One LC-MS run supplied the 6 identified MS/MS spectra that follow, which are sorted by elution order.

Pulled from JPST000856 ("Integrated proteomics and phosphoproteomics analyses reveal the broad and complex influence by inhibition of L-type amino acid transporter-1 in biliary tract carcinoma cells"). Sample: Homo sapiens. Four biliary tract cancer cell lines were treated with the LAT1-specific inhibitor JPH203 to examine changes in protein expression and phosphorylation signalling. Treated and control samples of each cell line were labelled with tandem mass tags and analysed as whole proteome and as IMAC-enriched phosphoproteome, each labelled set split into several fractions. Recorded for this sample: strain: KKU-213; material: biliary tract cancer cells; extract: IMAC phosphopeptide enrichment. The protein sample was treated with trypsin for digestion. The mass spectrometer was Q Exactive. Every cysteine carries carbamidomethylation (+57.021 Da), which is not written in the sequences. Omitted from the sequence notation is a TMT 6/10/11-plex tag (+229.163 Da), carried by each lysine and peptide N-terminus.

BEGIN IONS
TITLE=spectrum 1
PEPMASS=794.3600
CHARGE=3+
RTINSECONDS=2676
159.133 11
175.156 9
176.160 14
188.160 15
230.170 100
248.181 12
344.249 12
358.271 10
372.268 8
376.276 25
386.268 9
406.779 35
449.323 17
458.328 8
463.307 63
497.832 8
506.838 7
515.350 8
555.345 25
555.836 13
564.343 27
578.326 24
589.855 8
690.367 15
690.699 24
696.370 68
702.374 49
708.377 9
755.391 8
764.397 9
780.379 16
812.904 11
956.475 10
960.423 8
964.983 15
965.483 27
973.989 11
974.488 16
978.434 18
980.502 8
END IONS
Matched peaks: 376.28 y1; 463.31 y2; 578.33 y3; 386.27 b1; 372.27 b2^2; 555.84 b5^2; 406.78 b3-H3PO4^2; 506.84 b5-H3PO4^2; 564.34 b6-H3PO4^2; 358.27 a1; 230.17 tag ion
Hits:
1. RKS[Phospho]LSDS[Phospho]ES[Phospho]DDSK (fairly high)
2. RKSLS[Phospho]DS[Phospho]ES[Phospho]DDSK (very low)
Calculated monoisotopic mass: 2380.0570 Da | Source protein: Chromobox protein homolog 3 (CBX3, Q13185) | Location: 91-103

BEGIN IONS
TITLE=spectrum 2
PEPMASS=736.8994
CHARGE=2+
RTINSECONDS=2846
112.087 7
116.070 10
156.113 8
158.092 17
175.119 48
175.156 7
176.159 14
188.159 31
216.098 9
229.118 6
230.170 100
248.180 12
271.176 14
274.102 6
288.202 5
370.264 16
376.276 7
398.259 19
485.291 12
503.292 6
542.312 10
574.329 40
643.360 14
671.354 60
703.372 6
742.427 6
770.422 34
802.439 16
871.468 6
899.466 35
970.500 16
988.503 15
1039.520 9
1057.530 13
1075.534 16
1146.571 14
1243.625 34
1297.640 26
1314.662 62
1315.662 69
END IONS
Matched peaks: 175.12 y1; 288.20 y2; 503.29 y4; 574.33 y5; 703.37 y6; 802.44 y7; 988.50 y9; 1075.53 y10; 1146.57 y11; 398.26 b2; 485.29 b3; 542.31 b4; 671.35 b5; 770.42 b6; 899.47 b7; 970.50 b8; 1057.53 b9; 158.09 y1-NH3; 271.18 y2-NH3; 1039.52 b9-H2O; 370.26 a2; 643.36 a5; 742.43 a6; 871.47 a7; 216.10 SQ internal; 229.12 EV internal; 274.10 SGE internal; 112.09 immonium R-NH3; 230.17 tag ion
Hits:
1. PASGEVEASQLR (high)
Calculated monoisotopic mass: 1471.7834 Da | Source protein: Transmembrane protein 40 (TMEM40, Q8WWA1) | Location: 139-150

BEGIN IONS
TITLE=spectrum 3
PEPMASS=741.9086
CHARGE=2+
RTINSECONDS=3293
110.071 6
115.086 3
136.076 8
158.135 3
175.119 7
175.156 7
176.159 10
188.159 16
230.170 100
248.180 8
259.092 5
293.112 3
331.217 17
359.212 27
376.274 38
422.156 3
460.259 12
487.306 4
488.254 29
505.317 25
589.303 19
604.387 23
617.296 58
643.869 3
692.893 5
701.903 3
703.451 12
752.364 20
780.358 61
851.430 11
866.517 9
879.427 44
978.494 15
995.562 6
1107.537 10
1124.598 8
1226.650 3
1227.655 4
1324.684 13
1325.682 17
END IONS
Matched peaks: 376.27 y1; 505.32 y2; 604.39 y3; 703.45 y4; 866.52 y5; 995.56 y6; 1124.60 y7; 359.21 b1; 488.25 b2; 617.30 b3; 780.36 b4; 879.43 b5; 978.49 b6; 1107.54 b7; 487.31 y2-H2O; 331.22 a1; 460.26 a2; 589.30 a3; 752.36 a4; 851.43 a5; 259.09 EE internal; 293.11 EY internal; 422.16 EEY internal; 136.08 immonium Y; 230.17 tag ion
Hits:
1. EEEYVVEK (high)
Calculated monoisotopic mass: 1481.8019 Da

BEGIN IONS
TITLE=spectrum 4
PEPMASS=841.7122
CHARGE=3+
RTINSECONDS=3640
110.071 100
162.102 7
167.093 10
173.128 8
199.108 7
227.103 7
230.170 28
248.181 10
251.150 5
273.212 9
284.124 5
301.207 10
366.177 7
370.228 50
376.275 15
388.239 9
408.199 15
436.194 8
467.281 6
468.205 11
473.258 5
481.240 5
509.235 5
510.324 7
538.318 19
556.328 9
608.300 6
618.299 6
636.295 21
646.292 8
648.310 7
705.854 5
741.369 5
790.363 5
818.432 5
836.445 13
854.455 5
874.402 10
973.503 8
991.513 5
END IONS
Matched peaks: 301.21 b1; 468.21 b2; 636.30 b4; 790.36 b6; 370.23 b2-H3PO4; 467.28 b3-H3PO4; 538.32 b4-H3PO4; 836.45 b8-H3PO4; 973.50 b9-H3PO4; 705.85 b14-H3PO4^2; 741.37 b15-H3PO4^2; 273.21 a1; 608.30 a4; 199.11 PE-CO internal; 227.10 PE internal; 251.15 HL internal; 284.12 PEG internal; 366.18 HLD internal; 436.19 PGSGH internal; 509.24 PEGPGA internal; 110.07 immonium H; 230.17 tag ion
Hits:
1. AS[Phospho]PAPGSGHPEGPGAHLDMNSLD (fairly high)
Calculated monoisotopic mass: 2522.1100 Da | Source protein: Mitochondrial import receptor subunit TOM70 (TOMM70, O94826) | Location: 90-112

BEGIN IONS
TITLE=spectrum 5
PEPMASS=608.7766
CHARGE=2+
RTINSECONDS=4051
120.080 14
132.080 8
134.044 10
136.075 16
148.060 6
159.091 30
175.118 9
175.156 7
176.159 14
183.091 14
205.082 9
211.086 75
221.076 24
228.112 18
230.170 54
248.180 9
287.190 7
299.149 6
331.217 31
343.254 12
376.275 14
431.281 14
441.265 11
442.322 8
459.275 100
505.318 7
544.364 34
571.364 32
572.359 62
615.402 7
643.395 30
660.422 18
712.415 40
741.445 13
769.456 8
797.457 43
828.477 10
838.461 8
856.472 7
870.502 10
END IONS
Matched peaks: 134.04 y1; 221.08 y2; 331.22 b1; 459.28 b2; 572.36 b3; 643.40 b4; 441.27 b2-H2O; 712.42 b5-H3PO4; 431.28 a2; 544.36 a3; 615.40 a4; 159.09 immonium W; 230.17 tag ion
Hits:
1. TQLAS[Phospho]WSD (high)
Calculated monoisotopic mass: 1215.5376 Da | Source protein: Plectin (PLEC, Q15149) | Location: 4402-4409

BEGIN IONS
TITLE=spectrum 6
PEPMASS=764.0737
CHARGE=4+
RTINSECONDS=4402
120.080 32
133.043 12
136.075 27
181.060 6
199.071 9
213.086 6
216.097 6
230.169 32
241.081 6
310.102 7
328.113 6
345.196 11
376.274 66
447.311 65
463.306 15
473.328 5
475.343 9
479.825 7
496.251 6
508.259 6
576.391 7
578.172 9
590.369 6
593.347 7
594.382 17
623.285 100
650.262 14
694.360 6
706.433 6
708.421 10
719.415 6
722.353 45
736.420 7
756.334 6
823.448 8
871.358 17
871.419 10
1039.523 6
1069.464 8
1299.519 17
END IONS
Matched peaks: 376.27 y1; 447.31 y2; 594.38 y3; 708.42 y4; 823.45 y5; 1039.52 y7; 345.20 b1; 508.26 b2; 623.29 b3; 722.35 b4; 1069.46 b7-H3PO4; 1299.52 b9-H3PO4; 694.36 a4; 216.10 SQ internal; 120.08 immonium F; 133.04 immonium C(cam); 136.08 immonium Y; 230.17 tag ion
Hits:
1. DYDVYS[Phospho]DN[Deamidated]DICSQESEDNFAK (fairly high)
Calculated monoisotopic mass: 3052.2575 Da | Source protein: Zinc finger CCCH domain-containing protein 8 (ZC3H8, Q8N5P1) | Location: 72-92